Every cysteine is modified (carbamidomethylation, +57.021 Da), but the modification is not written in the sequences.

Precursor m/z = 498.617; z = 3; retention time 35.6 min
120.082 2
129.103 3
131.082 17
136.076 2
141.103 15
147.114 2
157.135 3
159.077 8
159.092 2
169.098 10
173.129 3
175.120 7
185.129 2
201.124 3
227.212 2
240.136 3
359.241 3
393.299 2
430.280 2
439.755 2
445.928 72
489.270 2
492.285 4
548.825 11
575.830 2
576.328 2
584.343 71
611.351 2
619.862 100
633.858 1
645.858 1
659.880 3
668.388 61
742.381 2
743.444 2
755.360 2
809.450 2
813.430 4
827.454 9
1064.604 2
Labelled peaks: 175.120 y(1), 359.241 y(3), 430.280 y(4), 827.454 y(7), 492.285 y(8)++, 548.825 y(9)++, 584.343 y(10)++, 619.862 y(11)++, 668.388 y(12)++, 445.928 y(12)+++, 159.077 b(2), 575.830 y(10)-NH3++, 611.351 y(11)-NH3++, 659.880 y(12)-NH3++, 131.082 a(2), 141.103 internal AP-CO, 157.135 internal AL-CO, 169.098 internal AP, 185.129 internal AL, 240.136 internal APA, 159.092 immonium W, 576.328 y(10)-NH3++ isotope
Hits: {"SAPAALRPNWALAR": "99%"}
Mods: none
Formula: C67H108N22O17
Calculated monoisotopic mass: 1492.8263 Da
Neutral mass: 1492.829 Da
Order not fixed by the main ion series: S1-A2, P8-W10, L12-A13

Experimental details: The biological source of the sample is Homo sapiens. The method of fragmentation was HCD.